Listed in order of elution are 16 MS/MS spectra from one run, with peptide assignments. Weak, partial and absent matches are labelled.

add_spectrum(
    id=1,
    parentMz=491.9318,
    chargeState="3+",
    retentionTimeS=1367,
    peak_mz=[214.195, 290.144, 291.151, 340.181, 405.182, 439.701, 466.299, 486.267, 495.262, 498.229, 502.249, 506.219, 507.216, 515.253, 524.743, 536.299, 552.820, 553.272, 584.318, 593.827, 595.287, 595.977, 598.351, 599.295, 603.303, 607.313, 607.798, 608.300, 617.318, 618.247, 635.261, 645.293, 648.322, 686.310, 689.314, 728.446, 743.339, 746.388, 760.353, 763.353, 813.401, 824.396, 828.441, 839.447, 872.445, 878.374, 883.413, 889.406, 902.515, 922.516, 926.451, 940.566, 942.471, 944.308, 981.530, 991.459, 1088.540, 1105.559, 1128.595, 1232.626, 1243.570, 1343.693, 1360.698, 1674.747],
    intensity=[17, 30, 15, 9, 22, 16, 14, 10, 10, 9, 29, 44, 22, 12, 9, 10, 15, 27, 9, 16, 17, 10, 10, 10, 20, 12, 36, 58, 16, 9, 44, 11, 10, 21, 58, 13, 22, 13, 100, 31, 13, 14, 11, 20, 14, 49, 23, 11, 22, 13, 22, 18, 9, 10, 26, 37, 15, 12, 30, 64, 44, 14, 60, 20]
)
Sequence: LKQLIDKETN[+0.9840]DR
Est. probability: 95%
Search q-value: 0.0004
Protein match: Desmoplakin (DSP, P15924)
What each peak is:
a2: 214.195
y2: 290.144
y7 2+: 439.701
b4-NH3: 466.299
precursor-NH3 3+: 486.267
y4: 506.219
b10-NH3 2+: 584.318
y10-H2O 2+: 607.798
y10-NH3 2+: 608.300
y5: 635.261
y6: 763.353
y7: 878.374
y8: 991.459
y10: 1232.626
y11-NH3: 1343.693
y11: 1360.698

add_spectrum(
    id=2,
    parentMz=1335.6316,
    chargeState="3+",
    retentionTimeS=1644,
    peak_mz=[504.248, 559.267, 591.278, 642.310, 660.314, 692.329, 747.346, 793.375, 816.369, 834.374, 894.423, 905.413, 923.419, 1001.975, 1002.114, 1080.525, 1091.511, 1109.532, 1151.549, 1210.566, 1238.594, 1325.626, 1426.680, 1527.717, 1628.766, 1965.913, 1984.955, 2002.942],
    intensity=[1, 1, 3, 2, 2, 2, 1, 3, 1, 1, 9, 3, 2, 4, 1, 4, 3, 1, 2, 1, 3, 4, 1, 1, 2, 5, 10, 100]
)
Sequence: LDLFEISQPTEDLEFHGVM[+15.9949]RFYFQDKAAGNFATK, carrying an aluminium ion in place of three protons (+23.958 Da) at an undetermined site
Est. probability: 25%
Other possibilities: LDLFEISQP[+15.9949]TEDLEFHGVMRFYFQDKAAGNFATK, carrying an aluminium ion in place of three protons (+23.958 Da) at an undetermined site, 15%; another sequence or form, 60%
The peaks do not settle the modification site.
What each peak is, taking the likeliest candidate:
y14 2+: 816.369
y15 2+: 894.423
b19 2+: 1109.532
y28-H2O 2+: 1628.766
precursor 2+: 2002.942

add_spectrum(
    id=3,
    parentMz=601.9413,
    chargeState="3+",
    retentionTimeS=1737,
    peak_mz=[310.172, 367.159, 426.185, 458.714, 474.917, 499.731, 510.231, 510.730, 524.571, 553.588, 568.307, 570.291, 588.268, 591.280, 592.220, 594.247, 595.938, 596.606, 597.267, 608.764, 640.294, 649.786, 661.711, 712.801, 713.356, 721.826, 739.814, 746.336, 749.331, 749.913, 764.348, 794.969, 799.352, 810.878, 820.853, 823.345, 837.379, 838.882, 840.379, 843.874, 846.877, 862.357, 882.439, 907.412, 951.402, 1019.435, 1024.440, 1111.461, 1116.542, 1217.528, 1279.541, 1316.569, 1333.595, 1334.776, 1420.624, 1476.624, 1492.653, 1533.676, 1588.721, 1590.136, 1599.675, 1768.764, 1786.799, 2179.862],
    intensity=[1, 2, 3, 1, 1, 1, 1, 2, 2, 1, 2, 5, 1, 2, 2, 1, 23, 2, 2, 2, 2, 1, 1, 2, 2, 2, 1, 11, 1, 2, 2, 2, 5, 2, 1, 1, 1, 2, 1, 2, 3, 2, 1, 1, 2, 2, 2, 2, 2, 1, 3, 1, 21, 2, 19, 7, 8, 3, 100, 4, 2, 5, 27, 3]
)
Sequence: unknown

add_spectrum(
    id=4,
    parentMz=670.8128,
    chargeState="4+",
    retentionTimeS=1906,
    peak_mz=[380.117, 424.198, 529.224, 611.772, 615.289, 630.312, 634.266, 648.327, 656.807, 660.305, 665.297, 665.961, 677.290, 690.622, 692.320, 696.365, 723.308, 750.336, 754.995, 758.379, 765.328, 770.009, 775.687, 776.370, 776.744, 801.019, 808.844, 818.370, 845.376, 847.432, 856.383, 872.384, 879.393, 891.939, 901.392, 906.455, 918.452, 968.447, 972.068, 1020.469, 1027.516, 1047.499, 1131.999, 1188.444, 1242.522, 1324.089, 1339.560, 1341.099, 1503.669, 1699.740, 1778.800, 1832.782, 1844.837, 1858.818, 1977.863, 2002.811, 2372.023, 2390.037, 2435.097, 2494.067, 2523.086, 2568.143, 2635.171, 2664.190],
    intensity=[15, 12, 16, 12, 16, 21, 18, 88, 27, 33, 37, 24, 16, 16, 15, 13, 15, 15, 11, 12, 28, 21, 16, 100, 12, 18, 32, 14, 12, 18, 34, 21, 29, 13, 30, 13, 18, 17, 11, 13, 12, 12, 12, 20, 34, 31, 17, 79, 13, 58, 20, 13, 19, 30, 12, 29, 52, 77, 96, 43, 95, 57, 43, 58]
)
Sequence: LDQGNLHTSVSSAQGQDAAQSEEKR, carrying an aluminium ion in place of three protons (+23.958 Da) at an undetermined site
Est. probability: 40%
Other possibilities: another sequence or form, 60%
What each peak is:
y9 2+: 529.224
y5-H2O: 630.312
y5: 648.327
y12-NH3 2+: 677.290
y6-H2O: 758.379
y6: 776.370
y7: 847.432
y24 3+: 856.383
y17 2+: 901.392
y8: 918.452
y19 2+: 1020.469
b10-H2O: 1047.499
y11: 1242.522
y23-NH3: 2435.097

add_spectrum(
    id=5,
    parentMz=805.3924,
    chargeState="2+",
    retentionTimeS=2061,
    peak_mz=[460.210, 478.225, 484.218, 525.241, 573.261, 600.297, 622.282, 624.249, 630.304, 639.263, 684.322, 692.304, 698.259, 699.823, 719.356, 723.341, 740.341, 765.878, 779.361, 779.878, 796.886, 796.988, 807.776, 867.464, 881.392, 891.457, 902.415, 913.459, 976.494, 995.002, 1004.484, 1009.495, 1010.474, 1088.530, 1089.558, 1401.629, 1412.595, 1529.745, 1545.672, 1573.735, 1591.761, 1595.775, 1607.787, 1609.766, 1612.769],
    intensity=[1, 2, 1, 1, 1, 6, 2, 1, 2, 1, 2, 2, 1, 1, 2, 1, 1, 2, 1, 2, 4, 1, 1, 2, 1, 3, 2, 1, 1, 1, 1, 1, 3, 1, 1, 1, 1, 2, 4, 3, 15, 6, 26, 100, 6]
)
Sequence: KVEQDPGLLQESSR with an aluminium ion in place of three protons (+23.958 Da) (unlocalised)
Est. probability: 40%
Other possibilities: another sequence or form, 60%
What each peak is:
y4-H2O: 460.210
y4: 478.225
b5: 624.249
y6: 719.356
precursor-NH3 2+: 796.886
b9: 1004.484
precursor: 1609.766

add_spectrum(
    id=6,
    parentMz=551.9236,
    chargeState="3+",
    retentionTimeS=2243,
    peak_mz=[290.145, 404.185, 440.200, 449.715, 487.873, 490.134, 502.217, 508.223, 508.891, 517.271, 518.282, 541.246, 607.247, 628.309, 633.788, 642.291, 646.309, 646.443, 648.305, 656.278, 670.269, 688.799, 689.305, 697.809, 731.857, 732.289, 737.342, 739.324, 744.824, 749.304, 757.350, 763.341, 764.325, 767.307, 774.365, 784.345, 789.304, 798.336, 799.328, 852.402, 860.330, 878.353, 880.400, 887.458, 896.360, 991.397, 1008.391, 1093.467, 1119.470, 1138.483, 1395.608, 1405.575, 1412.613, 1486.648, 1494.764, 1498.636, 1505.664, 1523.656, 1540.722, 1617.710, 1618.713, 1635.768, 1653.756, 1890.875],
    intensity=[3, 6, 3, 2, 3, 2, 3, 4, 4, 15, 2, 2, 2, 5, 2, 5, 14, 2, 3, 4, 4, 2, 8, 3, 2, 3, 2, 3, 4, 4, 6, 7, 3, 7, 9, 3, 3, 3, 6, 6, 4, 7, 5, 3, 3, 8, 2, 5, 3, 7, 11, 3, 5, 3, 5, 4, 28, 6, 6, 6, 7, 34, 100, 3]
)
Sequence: LQEKEDLQELNDR with an aluminium ion in place of three protons (+23.958 Da) (unlocalised)
Est. probability: 90%
Protein match: Prelamin-A/C (LMNA, P02545)
What each peak is:
y2: 290.145
y3: 404.185
y4: 517.271
y5-H2O: 628.309
y10-NH3 2+: 633.788
y10 2+: 642.291
y5: 646.309
y11-H2O 2+: 697.809
b6-H2O: 749.304
y6-NH3: 757.350
b6: 767.307
y6: 774.365
a7: 852.402
b7: 880.400
y7: 887.458
b9-H2O: 1119.470
y11-NH3: 1395.608
y11: 1412.613
y12-NH3: 1523.656
precursor: 1653.756

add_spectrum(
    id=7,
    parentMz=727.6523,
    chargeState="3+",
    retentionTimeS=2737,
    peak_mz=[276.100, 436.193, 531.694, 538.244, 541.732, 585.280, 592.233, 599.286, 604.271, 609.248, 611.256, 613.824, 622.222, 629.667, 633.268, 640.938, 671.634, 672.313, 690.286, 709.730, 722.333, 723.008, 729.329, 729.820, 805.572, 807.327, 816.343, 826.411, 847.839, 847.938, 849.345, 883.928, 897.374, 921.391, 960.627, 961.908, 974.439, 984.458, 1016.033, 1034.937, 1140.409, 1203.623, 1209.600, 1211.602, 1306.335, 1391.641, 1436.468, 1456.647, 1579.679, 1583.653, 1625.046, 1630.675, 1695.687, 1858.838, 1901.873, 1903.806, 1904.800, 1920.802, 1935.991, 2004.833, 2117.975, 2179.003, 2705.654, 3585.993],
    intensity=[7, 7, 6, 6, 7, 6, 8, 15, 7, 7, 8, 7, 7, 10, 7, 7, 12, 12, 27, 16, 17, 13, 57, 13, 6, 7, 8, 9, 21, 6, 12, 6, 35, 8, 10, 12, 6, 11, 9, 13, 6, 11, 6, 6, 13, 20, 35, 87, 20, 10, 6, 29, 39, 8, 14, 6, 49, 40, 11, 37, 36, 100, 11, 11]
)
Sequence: unidentified

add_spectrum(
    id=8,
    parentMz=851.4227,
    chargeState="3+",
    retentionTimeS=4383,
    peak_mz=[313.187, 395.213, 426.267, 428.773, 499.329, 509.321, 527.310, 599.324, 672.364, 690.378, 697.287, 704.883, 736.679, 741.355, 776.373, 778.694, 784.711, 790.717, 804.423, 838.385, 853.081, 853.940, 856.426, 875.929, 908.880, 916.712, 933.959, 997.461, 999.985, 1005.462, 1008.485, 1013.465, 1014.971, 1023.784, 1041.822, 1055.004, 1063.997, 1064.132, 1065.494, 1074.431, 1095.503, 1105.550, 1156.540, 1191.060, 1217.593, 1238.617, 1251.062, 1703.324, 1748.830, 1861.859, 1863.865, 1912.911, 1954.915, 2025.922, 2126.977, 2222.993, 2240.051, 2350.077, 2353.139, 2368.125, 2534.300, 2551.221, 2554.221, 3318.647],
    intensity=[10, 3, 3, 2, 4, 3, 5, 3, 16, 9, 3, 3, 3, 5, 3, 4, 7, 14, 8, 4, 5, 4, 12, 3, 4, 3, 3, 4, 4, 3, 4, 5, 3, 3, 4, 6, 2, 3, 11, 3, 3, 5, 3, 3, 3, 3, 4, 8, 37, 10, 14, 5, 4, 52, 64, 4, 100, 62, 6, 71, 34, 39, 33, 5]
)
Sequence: AIQLTYNPDESSKPNM[+31.9898]IDAATLK
Est. probability: 35%
Other possibilities: another sequence or form, 65%
What each peak is:
b3: 313.187
b4: 426.267
b5: 527.310
b6-H2O: 672.364
b6: 690.378
b7: 804.423
y9: 1008.485
y18 2+: 1013.465
y19-H2O 2+: 1055.004
y19 2+: 1063.997
y10: 1105.550
y16: 1748.830
y18: 2025.922
y19: 2126.977
y20-NH3: 2222.993
y20: 2240.051
y21-H2O: 2350.077
y21: 2368.125

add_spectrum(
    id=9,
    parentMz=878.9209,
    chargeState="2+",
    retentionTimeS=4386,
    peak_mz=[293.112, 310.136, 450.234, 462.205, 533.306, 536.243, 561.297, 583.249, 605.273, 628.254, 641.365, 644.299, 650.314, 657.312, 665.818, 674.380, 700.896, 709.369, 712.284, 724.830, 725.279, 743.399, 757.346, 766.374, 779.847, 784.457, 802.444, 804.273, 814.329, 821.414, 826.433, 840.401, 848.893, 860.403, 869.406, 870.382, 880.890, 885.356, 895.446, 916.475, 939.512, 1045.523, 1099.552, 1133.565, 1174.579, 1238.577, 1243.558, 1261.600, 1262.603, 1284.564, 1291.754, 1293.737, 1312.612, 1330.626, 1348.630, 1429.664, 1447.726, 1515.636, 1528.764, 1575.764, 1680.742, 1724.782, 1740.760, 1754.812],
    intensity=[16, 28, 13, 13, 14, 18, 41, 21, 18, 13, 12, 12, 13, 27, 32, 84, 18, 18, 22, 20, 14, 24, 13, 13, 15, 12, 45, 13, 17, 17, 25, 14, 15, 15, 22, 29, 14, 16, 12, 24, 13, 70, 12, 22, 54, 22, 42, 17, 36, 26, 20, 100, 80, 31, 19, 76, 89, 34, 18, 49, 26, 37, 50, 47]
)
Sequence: KGDFLLQNEESSVQY
Est. probability: 99%
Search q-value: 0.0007
Protein match: Guanylate-binding protein 6 (GBP6, Q6ZN66)
What each peak is:
y2-NH3: 293.112
y2: 310.136
b8-NH3 2+: 450.234
a5: 533.306
b5: 561.297
b12-H2O 2+: 665.818
b6: 674.380
b7: 802.444
b8: 916.475
b9: 1045.523
b10: 1174.579
b11: 1261.600
b12-H2O: 1330.626
b12: 1348.630
b13-H2O: 1429.664
b13: 1447.726
b14: 1575.764

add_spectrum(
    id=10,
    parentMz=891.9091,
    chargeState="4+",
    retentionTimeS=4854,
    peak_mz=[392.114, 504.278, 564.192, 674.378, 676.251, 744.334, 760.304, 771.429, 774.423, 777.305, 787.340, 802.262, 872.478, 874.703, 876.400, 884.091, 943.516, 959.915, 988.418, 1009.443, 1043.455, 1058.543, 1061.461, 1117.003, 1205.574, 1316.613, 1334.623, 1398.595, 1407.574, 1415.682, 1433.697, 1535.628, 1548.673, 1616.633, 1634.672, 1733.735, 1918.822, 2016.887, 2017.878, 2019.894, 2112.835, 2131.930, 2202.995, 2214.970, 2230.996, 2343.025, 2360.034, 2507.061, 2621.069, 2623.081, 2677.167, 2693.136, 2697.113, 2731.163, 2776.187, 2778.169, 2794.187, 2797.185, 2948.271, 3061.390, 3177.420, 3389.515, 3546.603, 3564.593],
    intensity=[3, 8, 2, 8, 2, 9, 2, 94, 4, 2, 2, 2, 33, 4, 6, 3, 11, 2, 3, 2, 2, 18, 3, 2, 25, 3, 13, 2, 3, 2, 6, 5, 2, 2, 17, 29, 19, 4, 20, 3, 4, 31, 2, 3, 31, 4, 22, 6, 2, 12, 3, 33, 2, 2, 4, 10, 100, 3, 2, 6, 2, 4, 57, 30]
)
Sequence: NHEEEM[+31.9898]KEFSNQVVGQVNVEM[+15.9949]DATPGIDLTR
Est. probability: 80%
Other possibilities: another sequence or form, 20%
What each peak is:
y4: 504.278
y6: 674.378
b19 3+: 744.334
y7: 771.429
b20 3+: 787.340
b6: 802.262
y8: 872.478
b22 3+: 874.703
y9: 943.516
b16 2+: 959.915
b17 2+: 1009.443
y10: 1058.543
y11: 1205.574
y12-H2O: 1316.613
y12: 1334.623
y13-H2O: 1415.682
y13: 1433.697
b13-H2O: 1616.633
b13: 1634.672
b14: 1733.735
b16: 1918.822
b17: 2017.878
b18: 2131.930
a19: 2202.995
b19: 2230.996
b20-NH3: 2343.025
b20: 2360.034
b21: 2507.061
b23: 2693.136
b24-H2O: 2776.187
b24: 2794.187
b26: 2948.271
precursor: 3564.593

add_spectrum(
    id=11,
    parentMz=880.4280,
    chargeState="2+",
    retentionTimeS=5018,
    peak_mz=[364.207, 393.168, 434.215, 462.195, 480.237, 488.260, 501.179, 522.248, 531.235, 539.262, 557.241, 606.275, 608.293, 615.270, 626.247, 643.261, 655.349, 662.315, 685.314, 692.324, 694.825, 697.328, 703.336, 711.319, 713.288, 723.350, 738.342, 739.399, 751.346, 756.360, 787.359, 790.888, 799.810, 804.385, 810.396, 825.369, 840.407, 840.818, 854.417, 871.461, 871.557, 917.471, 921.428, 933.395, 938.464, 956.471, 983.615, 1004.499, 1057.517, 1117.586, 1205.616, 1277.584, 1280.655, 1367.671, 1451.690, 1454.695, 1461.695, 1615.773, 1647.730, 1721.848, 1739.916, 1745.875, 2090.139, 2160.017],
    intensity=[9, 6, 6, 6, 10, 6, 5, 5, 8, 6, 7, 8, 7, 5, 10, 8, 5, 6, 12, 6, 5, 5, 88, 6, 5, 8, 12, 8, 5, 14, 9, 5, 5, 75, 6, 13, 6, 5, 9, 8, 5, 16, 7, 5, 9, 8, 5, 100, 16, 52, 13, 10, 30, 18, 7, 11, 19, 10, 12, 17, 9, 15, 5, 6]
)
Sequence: YAASSYLSLTPEQW[+15.9949]K
Est. probability: 60%
Other possibilities: YAASSYLSLTP[+15.9949]EQWK, 10%; another sequence or form, 30%
The peaks do not settle the modification site.
What each peak is, taking the likeliest candidate:
b5-H2O: 462.195
b6: 643.261
y5: 703.336
b7-H2O: 738.342
b7: 756.360
y6-NH3: 787.359
y6: 804.385
b8-H2O: 825.369
y7: 917.471
b9-H2O: 938.464
b9: 956.471
y8: 1004.499
b10: 1057.517
y9: 1117.586
y10: 1280.655
y11: 1367.671
y12: 1454.695

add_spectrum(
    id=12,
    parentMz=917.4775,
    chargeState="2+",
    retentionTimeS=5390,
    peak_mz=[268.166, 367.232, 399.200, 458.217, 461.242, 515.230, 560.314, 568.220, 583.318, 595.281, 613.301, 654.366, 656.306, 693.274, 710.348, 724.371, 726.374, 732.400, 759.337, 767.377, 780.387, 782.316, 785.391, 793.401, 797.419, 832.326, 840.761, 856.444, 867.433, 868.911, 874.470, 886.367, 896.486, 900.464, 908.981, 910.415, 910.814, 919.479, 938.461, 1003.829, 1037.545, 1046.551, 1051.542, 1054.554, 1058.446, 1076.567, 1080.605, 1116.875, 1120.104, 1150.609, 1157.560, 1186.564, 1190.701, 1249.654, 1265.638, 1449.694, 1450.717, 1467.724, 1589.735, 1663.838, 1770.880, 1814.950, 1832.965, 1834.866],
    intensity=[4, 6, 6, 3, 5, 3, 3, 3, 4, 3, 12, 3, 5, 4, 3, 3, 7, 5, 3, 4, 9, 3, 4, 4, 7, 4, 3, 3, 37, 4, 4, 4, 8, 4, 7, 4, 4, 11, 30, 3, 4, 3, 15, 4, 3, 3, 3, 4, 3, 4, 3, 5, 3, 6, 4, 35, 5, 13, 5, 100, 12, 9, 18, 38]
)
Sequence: AVPVW[+15.9949]DVLASGYVSGAAR
Est. probability: 90%
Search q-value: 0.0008
Protein match: Epiplakin (EPPK1, P58107)
What each peak is:
b3: 268.166
b4: 367.232
PVW[+15.9949] internal: 399.200
y5: 461.242
y6: 560.314
PVW[+15.9949]DVL internal: 726.374
y8: 780.387
y9: 867.433
b8: 896.486
precursor-NH3 2+: 908.981
y10: 938.461
y11: 1051.542
b10: 1054.554
y12: 1150.609
y13: 1265.638
y14-H2O: 1449.694
y14-NH3: 1450.717
y14: 1467.724
y16: 1663.838

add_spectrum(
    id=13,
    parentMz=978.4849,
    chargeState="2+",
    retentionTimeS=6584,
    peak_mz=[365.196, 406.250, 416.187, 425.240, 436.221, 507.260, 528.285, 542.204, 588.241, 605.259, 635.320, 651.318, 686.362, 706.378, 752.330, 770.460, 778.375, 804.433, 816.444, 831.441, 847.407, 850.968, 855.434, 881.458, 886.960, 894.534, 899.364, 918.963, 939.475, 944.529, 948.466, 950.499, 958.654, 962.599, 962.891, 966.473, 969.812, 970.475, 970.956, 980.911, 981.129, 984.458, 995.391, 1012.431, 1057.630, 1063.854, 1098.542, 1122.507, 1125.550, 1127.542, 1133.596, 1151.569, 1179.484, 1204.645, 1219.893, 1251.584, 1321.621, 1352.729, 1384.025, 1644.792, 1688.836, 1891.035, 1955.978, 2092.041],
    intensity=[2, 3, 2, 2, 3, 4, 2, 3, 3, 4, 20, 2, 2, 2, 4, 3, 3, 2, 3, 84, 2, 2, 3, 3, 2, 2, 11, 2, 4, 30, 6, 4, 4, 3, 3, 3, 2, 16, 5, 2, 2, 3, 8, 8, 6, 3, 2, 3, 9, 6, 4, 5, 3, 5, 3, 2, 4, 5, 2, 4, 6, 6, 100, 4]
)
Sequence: LAM[+31.9898]QEFM[+15.9949]ILPVGAANFR
Est. probability: 40%
Other possibilities: another sequence or form, 60%
What each peak is:
y4: 507.260
b5-NH3: 588.241
b5: 605.259
y6: 635.320
b6: 752.330
y8: 831.441
b7: 899.364
y9: 944.529
b8: 1012.431
y10: 1057.630
b9: 1125.550
y11: 1204.645
precursor: 1955.978

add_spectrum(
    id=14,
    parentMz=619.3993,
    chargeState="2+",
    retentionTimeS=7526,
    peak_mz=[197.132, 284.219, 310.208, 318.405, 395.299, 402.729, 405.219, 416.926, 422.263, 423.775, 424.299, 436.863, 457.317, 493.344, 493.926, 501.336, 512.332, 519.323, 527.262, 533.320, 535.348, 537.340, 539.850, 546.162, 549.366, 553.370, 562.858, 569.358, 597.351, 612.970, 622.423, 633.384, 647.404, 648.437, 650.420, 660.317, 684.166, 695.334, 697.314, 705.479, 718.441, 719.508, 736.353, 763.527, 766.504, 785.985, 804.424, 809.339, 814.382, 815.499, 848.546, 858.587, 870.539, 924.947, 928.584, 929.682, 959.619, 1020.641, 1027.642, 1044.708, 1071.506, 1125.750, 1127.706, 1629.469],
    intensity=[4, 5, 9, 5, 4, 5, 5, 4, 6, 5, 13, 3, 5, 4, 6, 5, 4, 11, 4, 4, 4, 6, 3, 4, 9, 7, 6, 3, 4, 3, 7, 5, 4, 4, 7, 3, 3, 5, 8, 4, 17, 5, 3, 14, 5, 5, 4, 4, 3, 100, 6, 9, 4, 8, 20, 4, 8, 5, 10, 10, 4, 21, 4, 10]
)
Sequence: LPVLPPKLTLF
Est. probability: 99%
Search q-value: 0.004
Protein match: Mimecan (OGN, P20774)
What each peak is:
b3: 310.208
PKLTL internal: 553.370
y10 2+: 562.858
PPKLTL internal: 650.420
y6: 718.441
y7: 815.499
b8: 858.587
y8: 928.584
b9: 959.619
y9: 1027.642

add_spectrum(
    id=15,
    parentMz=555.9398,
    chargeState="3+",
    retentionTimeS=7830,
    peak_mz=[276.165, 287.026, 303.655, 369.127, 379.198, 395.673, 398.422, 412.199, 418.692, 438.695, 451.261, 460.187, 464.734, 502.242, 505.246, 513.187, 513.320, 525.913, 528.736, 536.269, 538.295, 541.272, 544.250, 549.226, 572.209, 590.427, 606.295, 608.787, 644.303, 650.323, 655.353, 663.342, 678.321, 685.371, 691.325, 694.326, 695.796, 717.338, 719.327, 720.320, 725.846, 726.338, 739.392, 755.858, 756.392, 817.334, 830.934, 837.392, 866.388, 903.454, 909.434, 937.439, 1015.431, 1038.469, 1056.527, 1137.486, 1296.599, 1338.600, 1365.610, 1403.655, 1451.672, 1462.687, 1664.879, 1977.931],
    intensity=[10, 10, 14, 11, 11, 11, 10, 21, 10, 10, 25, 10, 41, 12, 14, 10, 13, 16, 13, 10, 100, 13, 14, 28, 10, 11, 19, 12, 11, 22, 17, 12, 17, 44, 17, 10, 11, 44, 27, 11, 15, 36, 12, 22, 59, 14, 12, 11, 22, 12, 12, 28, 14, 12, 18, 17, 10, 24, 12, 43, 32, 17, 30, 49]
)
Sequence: ITPNLAEFAFSLYR plus an aluminium ion in place of three protons (+23.958 Da), site not determined
Est. probability: 40%
Other possibilities: another sequence or form, 60%
What each peak is:
y3: 451.261
y8 2+: 528.736
y4: 538.295
y5: 685.371
y12-H2O 2+: 717.338
y12 2+: 726.338
y6: 756.392
y7: 903.454
y8-H2O: 1038.469
y12: 1451.672

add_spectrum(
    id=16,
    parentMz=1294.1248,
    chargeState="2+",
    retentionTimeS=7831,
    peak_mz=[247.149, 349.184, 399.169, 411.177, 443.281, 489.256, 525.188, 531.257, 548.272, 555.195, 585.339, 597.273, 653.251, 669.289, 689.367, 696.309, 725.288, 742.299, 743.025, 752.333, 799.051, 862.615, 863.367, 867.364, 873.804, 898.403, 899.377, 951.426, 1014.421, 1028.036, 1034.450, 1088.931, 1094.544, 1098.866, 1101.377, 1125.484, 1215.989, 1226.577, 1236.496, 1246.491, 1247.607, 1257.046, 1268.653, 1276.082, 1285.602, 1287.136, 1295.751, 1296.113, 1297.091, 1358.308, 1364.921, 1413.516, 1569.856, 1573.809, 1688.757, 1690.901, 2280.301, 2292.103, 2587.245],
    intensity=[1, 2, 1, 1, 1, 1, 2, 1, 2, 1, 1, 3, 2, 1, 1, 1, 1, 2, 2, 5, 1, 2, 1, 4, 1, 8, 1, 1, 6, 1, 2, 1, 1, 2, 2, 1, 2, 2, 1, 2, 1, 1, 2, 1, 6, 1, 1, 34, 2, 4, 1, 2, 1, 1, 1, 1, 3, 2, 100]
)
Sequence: GYYEQTGVGPLPVVLFN[+0.9840]GM[+15.9949]PFER
Est. probability: 90%
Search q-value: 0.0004
Protein match: UDP-glucose:glycoprotein glucosyltransferase 1 (UGGT1, Q9NYU2)
What each peak is:
y4-NH3: 531.257
y4: 548.272
b6-NH3: 725.288
b6: 742.299
y6: 752.333
y7: 867.364
b8: 898.403
y8: 1014.421
b10-H2O: 1034.450
y10: 1226.577
precursor-NH3 2+: 1285.602
b15: 1573.809
precursor: 2587.245

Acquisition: Sample organism: Homo sapiens. Biopsies lysed in HEN buffer with NBF-Cl; persulfidated proteins enriched (dimedone-based switch) or total proteome after methanol/chloroform precipitation; trypsin digestion, HLB desalting; nanoLC C18 gradient, timsTOF Pro 2 PASEF DDA; PEAKS Online. Recorded for this sample: material: esophageal biopsy. Proteins were subjected to digestion with trypsin. For these measurements the instrument was timsTOF Pro 2.